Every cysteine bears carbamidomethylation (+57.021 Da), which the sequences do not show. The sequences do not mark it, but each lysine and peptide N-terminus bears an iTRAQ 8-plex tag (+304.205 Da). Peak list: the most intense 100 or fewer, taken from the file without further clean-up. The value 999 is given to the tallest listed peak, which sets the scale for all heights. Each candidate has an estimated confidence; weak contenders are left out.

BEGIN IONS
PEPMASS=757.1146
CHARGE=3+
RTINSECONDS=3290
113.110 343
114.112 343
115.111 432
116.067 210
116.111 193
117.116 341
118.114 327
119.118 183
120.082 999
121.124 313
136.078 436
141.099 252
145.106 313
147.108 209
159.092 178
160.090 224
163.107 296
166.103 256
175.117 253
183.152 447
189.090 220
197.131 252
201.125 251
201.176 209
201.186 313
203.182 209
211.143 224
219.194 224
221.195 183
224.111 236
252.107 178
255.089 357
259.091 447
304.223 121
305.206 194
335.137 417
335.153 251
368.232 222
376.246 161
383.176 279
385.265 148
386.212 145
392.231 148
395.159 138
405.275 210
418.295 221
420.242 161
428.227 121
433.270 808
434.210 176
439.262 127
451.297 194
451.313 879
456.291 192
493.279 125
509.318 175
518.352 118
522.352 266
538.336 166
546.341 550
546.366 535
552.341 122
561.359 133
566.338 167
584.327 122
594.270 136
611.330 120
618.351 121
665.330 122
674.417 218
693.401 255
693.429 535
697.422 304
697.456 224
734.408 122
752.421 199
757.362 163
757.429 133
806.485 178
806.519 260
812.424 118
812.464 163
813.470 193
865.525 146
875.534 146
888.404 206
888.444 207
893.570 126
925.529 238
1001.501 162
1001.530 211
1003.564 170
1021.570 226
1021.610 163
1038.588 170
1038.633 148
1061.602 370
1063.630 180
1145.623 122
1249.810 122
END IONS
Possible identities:
* QIFLSQPILLDLQAPIR: 99%
Modifications: only the fixed ones
Monoisotopic mass: 2268.3512 Da
Mass error: -12.9 ppm
Share of listed intensity explained: 28%
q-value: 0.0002
Annotation: 113.110 tag reporter; 114.112 tag reporter; 115.111 tag reporter; 116.111 tag reporter; 117.116 tag reporter; 118.114 tag reporter; 119.118 tag reporter; 175.117 y1; 368.232 y3-NH3; 405.275 a1; 433.270 b1; 439.262 y4-NH3; 456.291 y4; 518.352 a2; 546.366 b2; 552.341 internal PILLD; 693.429 b3; 697.422 y6; 806.519 b4; 812.464 y7; 875.534 b5-H2O; 925.529 y8; 1021.610 b6; 1038.633 y9

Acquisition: The biological source of the sample is Arachis hypogaea. Sample details: run type: fraction series; material: shell; extract: high-pH reversed-phase peptide fraction; itraq channels: mixed treatment conditions. enzyme=trypsin. The measurements were made on TripleTOF 5600.